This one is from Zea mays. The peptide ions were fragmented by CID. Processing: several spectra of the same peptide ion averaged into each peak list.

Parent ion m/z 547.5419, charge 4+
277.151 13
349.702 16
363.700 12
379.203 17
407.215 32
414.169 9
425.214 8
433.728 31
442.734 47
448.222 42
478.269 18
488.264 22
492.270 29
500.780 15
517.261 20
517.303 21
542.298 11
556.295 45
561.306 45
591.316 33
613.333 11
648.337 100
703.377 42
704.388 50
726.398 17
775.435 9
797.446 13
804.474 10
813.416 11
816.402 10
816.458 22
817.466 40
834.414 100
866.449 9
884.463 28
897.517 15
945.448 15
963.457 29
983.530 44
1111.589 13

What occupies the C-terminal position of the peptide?
It is arginine (R).

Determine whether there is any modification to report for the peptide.
Nope.

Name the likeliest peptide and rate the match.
{"AHAVHPISAVQLEWSLWSR": 0.99}

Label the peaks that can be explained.
448.222 -> y3; 561.306 -> y4; 648.337 -> y5; 834.414 -> y6; 963.457 -> y7; 379.203 -> b4; 726.398 -> b7; 363.700 -> b7++; 813.416 -> b8; 407.215 -> b8++; 884.463 -> b9; 442.734 -> b9++; 983.530 -> b10; 492.270 -> b10++; 1111.589 -> b11; 556.295 -> b11++; 816.402 -> y6-H2O; 945.448 -> y7-H2O; 866.449 -> b9-H2O; 433.728 -> b9-H2O++

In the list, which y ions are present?
y3, y4, y5, y6 and y7.

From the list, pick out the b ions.
b4, b7, b8, b9, b10 and b11.

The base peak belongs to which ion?
The ion y5 accounts for m/z 648.337: the last 5 residues (SLWSR), charge 1+.